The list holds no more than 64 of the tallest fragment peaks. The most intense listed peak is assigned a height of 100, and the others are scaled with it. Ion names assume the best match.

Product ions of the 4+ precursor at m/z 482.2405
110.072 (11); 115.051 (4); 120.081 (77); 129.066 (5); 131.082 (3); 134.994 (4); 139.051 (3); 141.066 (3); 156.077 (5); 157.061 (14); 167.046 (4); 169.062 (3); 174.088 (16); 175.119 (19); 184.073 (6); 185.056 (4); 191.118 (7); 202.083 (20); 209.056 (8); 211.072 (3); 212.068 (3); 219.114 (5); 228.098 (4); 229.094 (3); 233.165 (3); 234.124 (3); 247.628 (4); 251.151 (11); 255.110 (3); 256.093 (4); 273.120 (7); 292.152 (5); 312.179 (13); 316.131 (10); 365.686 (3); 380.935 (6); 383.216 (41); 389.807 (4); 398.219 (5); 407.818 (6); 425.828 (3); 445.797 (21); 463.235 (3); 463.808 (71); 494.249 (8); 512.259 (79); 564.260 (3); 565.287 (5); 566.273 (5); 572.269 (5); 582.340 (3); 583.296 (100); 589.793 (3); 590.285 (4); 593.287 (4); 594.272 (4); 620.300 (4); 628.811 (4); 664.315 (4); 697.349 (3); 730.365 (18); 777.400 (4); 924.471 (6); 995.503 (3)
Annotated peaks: 583.296 (y5); 512.259 (y4); 120.081 (imm. F); 383.216 (y3); 202.083 (b2); 175.119 (y1); 730.365 (y6); 174.088 (a2); 312.179 (y2); 251.151 (int LH); 110.072 (imm. H); 494.249 (y4-H2O); 273.120 (b3); 191.118 (int AF-CO); 184.073 (b2-H2O); 398.219 (int FLH); 565.287 (y5-H2O); 572.269 (y10++); 219.114 (int AF); 566.273 (y5-NH3); 292.152 (y5++); 247.628 (y4-H2O++); 590.285 (b11-NH3++); 628.811 (y11++); 185.056 (b2-NH3); 620.300 (y11-NH3++); 256.093 (b3-NH3); 255.110 (b3-H2O); 229.094 (int NN); 589.793 (b11-H2O++); 365.686 (y6++)
ID: NSAFLHLGQNNFAEAHR - 0.99
Mods: none
Calculated monoisotopic mass: 1924.9292 Da
Precursor error: +1.9 ppm
Explained intensity: 68%
Backbone bonds with an ion: 10 of 16
Protein match: Trafficking protein particle complex subunit 12 (TRAPPC12, Q8WVT3)
Position in protein: 625-641
Precursor neutral mass: 1924.933 Da

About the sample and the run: Sample organism: Homo sapiens. Spectra were acquired by HCD fragmentation.